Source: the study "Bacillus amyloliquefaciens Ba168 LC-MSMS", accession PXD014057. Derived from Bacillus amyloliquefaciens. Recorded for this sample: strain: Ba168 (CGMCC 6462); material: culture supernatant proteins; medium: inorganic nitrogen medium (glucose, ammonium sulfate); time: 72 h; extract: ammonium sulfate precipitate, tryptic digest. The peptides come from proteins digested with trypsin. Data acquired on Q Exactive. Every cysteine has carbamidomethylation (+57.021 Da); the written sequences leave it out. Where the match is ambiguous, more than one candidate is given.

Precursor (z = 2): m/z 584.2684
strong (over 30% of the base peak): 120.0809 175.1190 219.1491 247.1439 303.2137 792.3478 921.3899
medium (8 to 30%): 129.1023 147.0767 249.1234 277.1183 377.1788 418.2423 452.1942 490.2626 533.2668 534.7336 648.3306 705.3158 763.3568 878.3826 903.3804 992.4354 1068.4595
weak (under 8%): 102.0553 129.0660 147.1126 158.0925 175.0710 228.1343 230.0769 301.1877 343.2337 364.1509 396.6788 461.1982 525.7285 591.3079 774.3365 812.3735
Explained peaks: 120.0809 (Imm-F), 219.1491 (a2), 792.3478 (y7), 921.3899 (y8), 303.2137 (y2), 247.1439 (b2), 175.1190 (y1), 705.3158 (y6), 903.3804 (y8-18), 1068.4595 (y9), 249.1234 (int(FE-28)), 277.1183 (int(FE)), 533.2668 (y4), 452.1942 (y8-18^2), 534.7336 (y9^2), 418.2423 (y3), 396.6788 (y7^2), 461.1982 (y8^2), 102.0553 (Imm-E), 364.1509 (int(FES)), 158.0925 (y1-17), 525.7285 (y9-18^2), 774.3365 (y7-18)
Best match: VFESGDDDKR [99%]
Molecular formula: C48H74N14O20
Calculated monoisotopic mass: 1166.5204 Da
Precursor mass error: +1.6 ppm
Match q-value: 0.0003
Measured neutral mass: 1166.522 Da
Stretches of unproven order: G5-D6